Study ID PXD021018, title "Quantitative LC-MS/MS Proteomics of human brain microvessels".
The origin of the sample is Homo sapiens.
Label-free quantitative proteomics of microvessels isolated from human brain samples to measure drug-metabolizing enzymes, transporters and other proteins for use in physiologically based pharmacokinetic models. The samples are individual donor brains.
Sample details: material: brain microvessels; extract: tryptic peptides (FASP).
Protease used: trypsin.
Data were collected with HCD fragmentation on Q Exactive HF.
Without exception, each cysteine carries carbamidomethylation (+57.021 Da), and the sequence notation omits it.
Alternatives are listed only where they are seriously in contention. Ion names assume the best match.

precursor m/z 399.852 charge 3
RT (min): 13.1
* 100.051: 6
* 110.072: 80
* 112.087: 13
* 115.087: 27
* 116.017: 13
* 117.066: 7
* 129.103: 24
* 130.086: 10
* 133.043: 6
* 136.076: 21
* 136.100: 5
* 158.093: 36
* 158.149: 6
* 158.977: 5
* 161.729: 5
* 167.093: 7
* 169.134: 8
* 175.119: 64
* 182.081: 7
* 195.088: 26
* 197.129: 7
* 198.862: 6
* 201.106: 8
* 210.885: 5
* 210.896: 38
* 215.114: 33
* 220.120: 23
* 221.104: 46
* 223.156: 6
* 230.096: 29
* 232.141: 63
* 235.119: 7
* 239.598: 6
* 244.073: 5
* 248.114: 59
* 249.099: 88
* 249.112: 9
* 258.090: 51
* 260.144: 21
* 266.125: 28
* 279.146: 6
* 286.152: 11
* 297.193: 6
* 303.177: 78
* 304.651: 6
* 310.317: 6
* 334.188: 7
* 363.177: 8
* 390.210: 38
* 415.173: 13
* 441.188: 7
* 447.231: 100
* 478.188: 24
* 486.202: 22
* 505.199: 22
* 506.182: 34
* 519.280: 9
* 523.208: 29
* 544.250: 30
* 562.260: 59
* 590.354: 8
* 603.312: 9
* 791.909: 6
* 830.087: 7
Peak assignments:
mz,ion
175.119,y1
232.141,y2
303.177,y3
390.210,y4
447.231,y5
562.260,y6
266.125,b2
363.177,b3
523.208,b4
158.093,y1-NH3
215.114,y2-NH3
286.152,y3-NH3
544.250,y6-H2O
248.114,b2-H2O
249.099,b2-NH3
505.199,b4-H2O
506.182,b4-NH3
230.096,int. PC-CO
235.119,int. HP
258.090,int. PC
486.202,int. PCLD
110.072,imm H
112.087,imm R-NH3
133.043,imm C(cam)
Proposed peptide: QHPCLDGSAGR
Match probability: 99%
Elemental formula: C47H76N18O17S
Calculated monoisotopic mass: 1196.5357 Da
Backbone bonds with an ion: 9 of 10
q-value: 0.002
From protein: Sodium- and chloride-dependent betaine transporter (SLC6A12, P48065)
Protein positions: 584-594
Species: Homo sapiens
Precursor neutral mass: 1196.534 Da
Order not shown by the fragments: Q1-H2